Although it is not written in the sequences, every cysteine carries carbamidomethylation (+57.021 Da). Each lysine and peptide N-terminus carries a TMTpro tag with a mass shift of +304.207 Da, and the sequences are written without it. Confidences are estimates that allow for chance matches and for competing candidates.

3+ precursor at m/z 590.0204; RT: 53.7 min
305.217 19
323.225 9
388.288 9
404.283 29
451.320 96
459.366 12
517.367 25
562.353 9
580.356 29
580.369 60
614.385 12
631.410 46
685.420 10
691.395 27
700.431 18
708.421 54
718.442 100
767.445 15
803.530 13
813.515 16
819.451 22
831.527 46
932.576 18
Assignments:
y_1 +K 451.320
y_3 +QE 708.421
b_1 +V 404.283
b_2 +L 517.367
b_3 +N 631.410
b_4 +S 718.442
b_5 +L 831.527
b_6 +T 932.576
y_2-H2O 562.353
y_3-NH3 691.395
y_4-NH3 819.451
b_3-NH3 614.385
b_4-H2O 700.431
b_5-H2O 813.515
a_5 803.530
intact tag 305.217
Suggested sequence: VLNSLTQQEK
ID confidence: high
Modifications: only the fixed ones; Elemental formula: C65[13C]14H136N16[15N]4O24; Calculated monoisotopic mass: 1767.0387 Da; Share of listed intensity explained: 79%; Cleavages seen: 8 of 9; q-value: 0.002; Neutral mass: 1767.039 Da; Order not shown by the fragments: Q8-E9

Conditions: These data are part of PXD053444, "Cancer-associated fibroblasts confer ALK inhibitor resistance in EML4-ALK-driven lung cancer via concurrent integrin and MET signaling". The material is from Homo sapiens. Recorded for this sample: run type: fraction series; extract: whole proteome (no phospho-enrichment); tmt channels: vehicle (DMSO) or ALK inhibitor (AL1), monoculture or coculture with fibroblasts, 4 replicates each; fraction: 21. Proteins were subjected to digestion with trypsin. These spectra were measured on Q Exactive.